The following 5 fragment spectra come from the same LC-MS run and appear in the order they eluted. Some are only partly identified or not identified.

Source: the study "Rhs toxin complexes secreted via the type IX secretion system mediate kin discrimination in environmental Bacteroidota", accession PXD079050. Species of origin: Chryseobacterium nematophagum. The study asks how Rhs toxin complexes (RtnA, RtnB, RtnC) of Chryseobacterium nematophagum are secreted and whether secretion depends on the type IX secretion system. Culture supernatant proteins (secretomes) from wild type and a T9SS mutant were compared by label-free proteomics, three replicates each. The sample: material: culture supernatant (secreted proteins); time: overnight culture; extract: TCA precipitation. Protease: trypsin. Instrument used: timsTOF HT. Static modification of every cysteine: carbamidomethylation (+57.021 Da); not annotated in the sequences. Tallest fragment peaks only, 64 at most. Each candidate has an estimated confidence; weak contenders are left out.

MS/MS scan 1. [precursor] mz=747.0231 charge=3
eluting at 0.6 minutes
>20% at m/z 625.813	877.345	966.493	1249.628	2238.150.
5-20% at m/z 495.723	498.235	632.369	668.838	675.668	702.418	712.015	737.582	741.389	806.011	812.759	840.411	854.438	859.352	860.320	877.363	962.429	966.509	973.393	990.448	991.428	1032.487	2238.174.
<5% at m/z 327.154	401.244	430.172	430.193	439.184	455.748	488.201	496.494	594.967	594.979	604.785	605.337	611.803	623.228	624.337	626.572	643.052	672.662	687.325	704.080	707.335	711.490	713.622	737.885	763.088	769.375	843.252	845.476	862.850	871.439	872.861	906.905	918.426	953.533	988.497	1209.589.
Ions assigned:
ion	m/z
y8	966.493
y10	1249.628
b7	877.345
b7++	439.184
b8	990.448
b8++	495.723
b7-H2O	859.352
b7-NH3	860.320
b7-H2O++	430.172
b8-NH3	973.393
Rank 1: QHYDFGELPWGEFMEILK (prob. 60%)

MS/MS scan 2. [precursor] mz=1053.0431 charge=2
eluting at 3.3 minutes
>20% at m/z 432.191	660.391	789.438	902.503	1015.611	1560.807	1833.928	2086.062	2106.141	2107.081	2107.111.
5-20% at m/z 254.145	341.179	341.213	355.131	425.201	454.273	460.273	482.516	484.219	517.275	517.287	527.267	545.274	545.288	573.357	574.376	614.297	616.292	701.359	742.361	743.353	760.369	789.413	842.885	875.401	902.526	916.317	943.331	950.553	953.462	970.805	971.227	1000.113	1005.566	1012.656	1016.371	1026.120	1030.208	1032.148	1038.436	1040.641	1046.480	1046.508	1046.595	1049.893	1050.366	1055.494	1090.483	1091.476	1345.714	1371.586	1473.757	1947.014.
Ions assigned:
ion	m/z
y4	460.273
y5	573.357
y6	660.391
y7	789.438
y8	902.526
y9	1015.611
y12	1345.714
y13	1473.757
y14	1560.807
y16	1833.928
y17	1947.014
b4	432.191
b5	545.274
b7	760.369
b8	875.401
b10	1090.483
b5-H2O	527.267
b6-H2O	614.297
b7-H2O	742.361
b7-NH3	743.353
Rank 1: ASICISQDNTLIESLEIAK (prob. 99%)

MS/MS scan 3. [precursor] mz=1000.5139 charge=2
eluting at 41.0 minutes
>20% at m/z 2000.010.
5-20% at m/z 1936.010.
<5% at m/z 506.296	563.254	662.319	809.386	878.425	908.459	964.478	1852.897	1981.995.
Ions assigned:
ion	m/z
y4	506.296
y8	964.478
b5	563.254
b6	662.319
b7	809.386
b8	908.459
prec	2000.010
Rank 1: STMKDVFVKDDIDM(+15.99)LVK (prob. 90%)

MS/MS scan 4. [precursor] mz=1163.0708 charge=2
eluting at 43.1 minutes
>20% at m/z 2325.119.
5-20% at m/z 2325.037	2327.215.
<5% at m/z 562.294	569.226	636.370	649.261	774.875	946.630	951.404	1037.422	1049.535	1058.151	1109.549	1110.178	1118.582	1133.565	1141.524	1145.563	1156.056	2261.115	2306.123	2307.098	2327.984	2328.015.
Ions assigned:
ion	m/z
y10	1118.582
b5	569.226
b9	1037.422
prec	2325.119
Rank 1: THNSEYFASAVGEVNVVNLM(+15.99)K (prob. 60%)

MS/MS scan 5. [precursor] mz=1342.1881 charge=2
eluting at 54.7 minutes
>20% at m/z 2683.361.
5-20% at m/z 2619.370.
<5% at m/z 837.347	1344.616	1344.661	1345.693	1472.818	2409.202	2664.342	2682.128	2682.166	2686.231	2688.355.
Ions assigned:
ion	m/z
y15	1472.818
b7	837.347
b23	2409.202
prec	2683.361
Rank 1: M(+15.99)M(+15.99)SQVLDGAVFPGIQGGPLEHVIAGK (prob. 60%)